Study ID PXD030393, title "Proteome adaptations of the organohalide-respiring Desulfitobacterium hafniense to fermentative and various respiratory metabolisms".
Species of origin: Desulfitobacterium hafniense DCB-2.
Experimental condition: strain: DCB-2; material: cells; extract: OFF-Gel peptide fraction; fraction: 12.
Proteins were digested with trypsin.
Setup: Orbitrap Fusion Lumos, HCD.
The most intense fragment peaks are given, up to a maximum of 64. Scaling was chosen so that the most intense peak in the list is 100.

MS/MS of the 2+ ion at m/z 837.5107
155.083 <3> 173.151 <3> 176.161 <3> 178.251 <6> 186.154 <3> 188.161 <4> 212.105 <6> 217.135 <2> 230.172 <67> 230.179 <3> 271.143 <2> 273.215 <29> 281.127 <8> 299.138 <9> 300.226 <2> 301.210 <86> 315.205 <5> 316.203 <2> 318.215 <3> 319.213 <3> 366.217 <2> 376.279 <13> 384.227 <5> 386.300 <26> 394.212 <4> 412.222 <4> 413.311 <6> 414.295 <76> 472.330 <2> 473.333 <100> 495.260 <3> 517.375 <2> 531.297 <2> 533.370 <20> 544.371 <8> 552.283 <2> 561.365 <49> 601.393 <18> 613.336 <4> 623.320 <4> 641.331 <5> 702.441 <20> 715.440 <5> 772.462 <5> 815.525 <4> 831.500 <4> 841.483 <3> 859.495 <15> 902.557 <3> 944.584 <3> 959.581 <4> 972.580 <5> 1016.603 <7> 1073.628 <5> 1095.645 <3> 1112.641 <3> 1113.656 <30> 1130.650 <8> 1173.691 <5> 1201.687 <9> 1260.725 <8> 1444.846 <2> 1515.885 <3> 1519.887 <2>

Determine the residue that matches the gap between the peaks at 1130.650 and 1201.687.
Observed 71.037, residue mass 71.037, matched to alanine (A).

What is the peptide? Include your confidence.
1. [+229.1629]-AIFPGGSITGAPK[+229.1629] | almost certain

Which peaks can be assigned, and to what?
mz,ion
473.333,y2
301.210,b1
414.295,b2
230.172,cleaved tag
561.365,b3
1113.656,y10
273.215,a1
386.300,a2
533.370,a3
702.441,y5
601.393,y4
859.495,b7
376.279,y1
299.138,int(PGGS)
1201.687,b11
544.371,y3
1130.650,b10
1260.725,y11
1016.603,y9
212.105,int(PGG)
772.462,b6
1073.628,b9
972.580,b8
1173.691,a11
715.440,b5
959.581,y8
815.525,y6
412.222,int(PGGSI)
831.500,a7
944.584,a8
1095.645,y10-H2O
841.483,b7-H2O
902.557,y7
1112.641,b10-H2O
155.083,int(PG)

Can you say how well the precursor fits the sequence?
The mass error is +9.0 ppm, as the calculated m/z is 837.5032.

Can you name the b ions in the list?
b1, b2, b3, b5, b6, b7, b8, b9, b10 and b11.

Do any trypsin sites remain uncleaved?
No.

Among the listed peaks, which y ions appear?
y1, y2, y3, y4, y5, y6, y7, y8, y9, y10 and y11.